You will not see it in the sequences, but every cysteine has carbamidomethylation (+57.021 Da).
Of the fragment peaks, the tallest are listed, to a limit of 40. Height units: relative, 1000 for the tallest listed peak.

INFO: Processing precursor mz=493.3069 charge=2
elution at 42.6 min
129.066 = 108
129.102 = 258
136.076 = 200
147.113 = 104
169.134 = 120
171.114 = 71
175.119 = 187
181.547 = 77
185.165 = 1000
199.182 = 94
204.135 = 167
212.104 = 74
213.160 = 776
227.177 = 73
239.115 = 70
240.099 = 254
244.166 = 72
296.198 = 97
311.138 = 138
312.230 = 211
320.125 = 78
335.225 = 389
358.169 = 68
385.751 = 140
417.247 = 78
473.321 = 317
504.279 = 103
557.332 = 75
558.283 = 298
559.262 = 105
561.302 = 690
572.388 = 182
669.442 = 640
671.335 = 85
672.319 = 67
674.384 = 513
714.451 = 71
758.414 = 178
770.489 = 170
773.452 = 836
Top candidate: LVVLGSGGVGK [0.99]
Modified residues: none; Elemental formula: C44H80N12O13; Mass error: +2.5 ppm; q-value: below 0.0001; Neutral mass: 984.599 Da
Annotation: y1-H2O = 129.102 | y1 = 147.113 | int. LG = 171.114 | a2 = 185.165 | y2 = 204.135 | b2 = 213.160 | b3 = 312.230 | y5 = 417.247 | y6 = 504.279 | y7 = 561.302 | y8 = 674.384 | y9 = 773.452

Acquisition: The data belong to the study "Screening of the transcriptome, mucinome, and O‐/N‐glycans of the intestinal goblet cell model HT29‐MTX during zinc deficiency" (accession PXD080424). The sample was sourced from Homo sapiens. The peptides result from digestion with trypsin. These are HCD spectra acquired on Orbitrap Eclipse.